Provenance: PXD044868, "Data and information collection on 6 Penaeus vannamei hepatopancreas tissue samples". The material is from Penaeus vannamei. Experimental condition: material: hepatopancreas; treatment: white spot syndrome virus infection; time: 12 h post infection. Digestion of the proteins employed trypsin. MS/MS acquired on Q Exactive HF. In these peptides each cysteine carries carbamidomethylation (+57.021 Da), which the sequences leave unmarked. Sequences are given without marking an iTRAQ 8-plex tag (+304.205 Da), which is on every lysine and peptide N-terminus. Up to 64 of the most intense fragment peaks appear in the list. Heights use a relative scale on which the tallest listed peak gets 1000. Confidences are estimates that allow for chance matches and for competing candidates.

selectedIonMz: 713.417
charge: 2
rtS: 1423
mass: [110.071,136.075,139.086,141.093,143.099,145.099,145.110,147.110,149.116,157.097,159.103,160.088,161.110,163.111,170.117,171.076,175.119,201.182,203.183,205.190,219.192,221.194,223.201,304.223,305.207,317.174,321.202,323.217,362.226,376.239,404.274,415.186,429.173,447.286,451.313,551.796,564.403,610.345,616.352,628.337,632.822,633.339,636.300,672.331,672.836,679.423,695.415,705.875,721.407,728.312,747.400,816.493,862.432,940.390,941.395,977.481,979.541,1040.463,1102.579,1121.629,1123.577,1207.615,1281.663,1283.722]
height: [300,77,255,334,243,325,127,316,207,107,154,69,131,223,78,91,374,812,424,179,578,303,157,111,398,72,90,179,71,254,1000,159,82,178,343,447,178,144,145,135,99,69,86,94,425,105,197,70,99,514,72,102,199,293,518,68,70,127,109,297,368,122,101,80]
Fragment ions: 451.313 = y1 +K | 564.403 = y2 +L | 679.423 = y3 +D | 816.493 = y4 +H | 979.541 = y5 +Y | 447.286 = b2 +AA | 610.345 = b3 +Y | 747.400 = b4 +H | 862.432 = b5 +D | 110.071 = imm H | 136.075 = imm Y
Candidates:
- AAYHDLK (65%)